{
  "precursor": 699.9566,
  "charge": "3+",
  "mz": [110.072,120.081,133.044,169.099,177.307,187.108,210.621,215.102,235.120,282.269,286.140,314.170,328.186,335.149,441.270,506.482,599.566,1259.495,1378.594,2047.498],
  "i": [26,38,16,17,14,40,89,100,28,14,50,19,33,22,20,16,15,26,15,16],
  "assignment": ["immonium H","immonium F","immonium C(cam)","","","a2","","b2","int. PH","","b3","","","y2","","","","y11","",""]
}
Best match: VDAVFFC[+57.0215]PHTAADGC[+57.0215]DC[+57.0215]R - weak

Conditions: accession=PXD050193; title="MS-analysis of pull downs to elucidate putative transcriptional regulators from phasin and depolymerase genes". This sample is of Cupriavidus necator H16 origin. Sample conditions: strain: Re2058/pCB113 (derived from H16); material: promoter pull-down eluate from crude protein extract; medium: mineral salts medium with canola oil and urea; treatment: promoter DNA pull-down. Cleaved with trypsin. The mass spectrometer used for acquisition was Q Exactive HF. Charge deconvolution was applied to those fragments whose charge was readable.